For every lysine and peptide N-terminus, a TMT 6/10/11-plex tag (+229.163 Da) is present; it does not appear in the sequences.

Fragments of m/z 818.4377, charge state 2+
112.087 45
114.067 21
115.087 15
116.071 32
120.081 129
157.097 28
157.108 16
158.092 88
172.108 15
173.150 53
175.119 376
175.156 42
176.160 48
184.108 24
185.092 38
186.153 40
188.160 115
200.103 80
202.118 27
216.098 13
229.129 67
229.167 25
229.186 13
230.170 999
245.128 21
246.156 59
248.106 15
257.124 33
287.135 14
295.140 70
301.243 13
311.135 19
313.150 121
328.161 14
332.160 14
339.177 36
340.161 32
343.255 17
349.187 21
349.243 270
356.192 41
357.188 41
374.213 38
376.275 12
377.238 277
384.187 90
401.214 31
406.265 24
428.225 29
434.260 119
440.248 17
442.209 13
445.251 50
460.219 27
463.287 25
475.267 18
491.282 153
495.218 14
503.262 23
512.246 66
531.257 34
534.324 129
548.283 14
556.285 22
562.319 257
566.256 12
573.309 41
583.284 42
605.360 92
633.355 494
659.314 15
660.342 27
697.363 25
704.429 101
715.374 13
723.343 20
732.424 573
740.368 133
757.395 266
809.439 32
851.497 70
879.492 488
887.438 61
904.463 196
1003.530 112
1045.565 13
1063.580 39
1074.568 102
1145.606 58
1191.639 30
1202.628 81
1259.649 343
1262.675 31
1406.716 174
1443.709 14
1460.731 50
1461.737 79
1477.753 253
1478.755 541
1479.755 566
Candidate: FGGAAVFPSQAQAR
Confidence: confident
Other candidates: none close
Elemental formula: C71[13C]4H115N20[15N]O20 | Calculated mass: 1634.8732 Da | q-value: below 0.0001 | Observed mass: 1634.861 Da
Marked peaks:
| m/z | ion |
|---|---|
| 175.119 | y1 |
| 246.156 | y2 |
| 374.213 | y3 |
| 445.251 | y4 |
| 573.309 | y5 |
| 660.342 | y6 |
| 757.395 | y7 |
| 904.463 | y8 |
| 1003.530 | y9 |
| 1074.568 | y10 |
| 1145.606 | y11 |
| 1202.628 | y12 |
| 1259.649 | y13 |
| 377.238 | b1 |
| 434.260 | b2 |
| 491.282 | b3 |
| 562.319 | b4 |
| 633.355 | b5 |
| 732.424 | b6 |
| 879.492 | b7 |
| 1063.580 | b9 |
| 1191.639 | b10 |
| 1262.675 | b11 |
| 157.108 | y1-H2O |
| 158.092 | y1-NH3 |
| 229.129 | y2-NH3 |
| 357.188 | y3-NH3 |
| 428.225 | y4-NH3 |
| 556.285 | y5-NH3 |
| 740.368 | y7-NH3 |
| 887.438 | y8-NH3 |
| 1045.565 | b9-H2O |
| 349.243 | a1 |
| 406.265 | a2 |
| 463.287 | a3 |
| 534.324 | a4 |
| 605.360 | a5 |
| 704.429 | a6 |
| 851.497 | a7 |
| 809.439 | precursor-H2O++ |
| 157.097 | int PS-CO |
| 172.108 | int QA-CO |
| 185.092 | int PS |
| 200.103 | int QA |
| 216.098 | int SQ |
| 245.128 | int FP |
| 257.124 | int GGAA |
| 287.135 | int SQA |
| 295.140 | int PSQ-H2O |
| 313.150 | int PSQ |
| 328.161 | int QAQ |
| 332.160 | int FPS |
| 384.187 | int PSQA |
| 460.219 | int FPSQ |
| 512.246 | int PSQAQ |
| 583.284 | int PSQAQA |
| 112.087 | imm. R-NH3 |
| 120.081 | imm. F |
| 230.170 | intact tag |

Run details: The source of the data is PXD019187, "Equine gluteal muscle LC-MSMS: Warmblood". Sample origin: Equus caballus. Recorded for this sample: strain: Warmblood; material: gluteus medius muscle; mixed groups: myofibrillar myopathy and control horses in one TMT10 set; extract: RIPA buffer protein extract, tryptic peptides. The proteins had been digested by trypsin. The instrument used was Q Exactive HF.